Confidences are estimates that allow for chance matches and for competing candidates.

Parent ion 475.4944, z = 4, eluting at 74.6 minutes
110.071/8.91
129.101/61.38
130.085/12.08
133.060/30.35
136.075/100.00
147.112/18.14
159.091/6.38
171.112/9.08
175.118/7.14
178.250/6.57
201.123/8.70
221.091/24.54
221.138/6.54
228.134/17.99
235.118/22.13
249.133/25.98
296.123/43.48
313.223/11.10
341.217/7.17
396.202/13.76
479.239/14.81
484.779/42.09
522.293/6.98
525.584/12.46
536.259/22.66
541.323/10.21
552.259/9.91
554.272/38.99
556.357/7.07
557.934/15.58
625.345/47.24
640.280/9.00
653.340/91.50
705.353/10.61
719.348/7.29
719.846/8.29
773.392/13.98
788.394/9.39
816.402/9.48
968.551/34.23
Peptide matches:
1) VKPHWDSYINHEFVK [very likely]
Theoretical neutral mass: 1897.9475 Da; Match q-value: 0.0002; Precursor neutral mass: 1897.948 Da; Residues the ladder does not order: V1-K2, W5-I9, N10-H11, E12-V14
Fragment annotation: 147.11 = y1 | 522.29 = y4 | 773.39 = y6 | 719.35 = y11²⁺ | 525.58 = y12³⁺ | 557.93 = y13³⁺ | 129.10 = y1-H2O | 130.09 = y1-NH3 | 110.07 = imm(H) | 136.08 = imm(Y) | 159.09 = imm(W) | 719.85 = y11²⁺ isotope

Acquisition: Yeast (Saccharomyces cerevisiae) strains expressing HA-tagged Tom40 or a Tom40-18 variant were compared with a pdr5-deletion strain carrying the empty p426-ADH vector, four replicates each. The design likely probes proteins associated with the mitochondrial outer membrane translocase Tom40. Recorded for this sample: organism: Saccharomyces cerevisiae. The protease here was trypsin. Precursors were fragmented using HCD.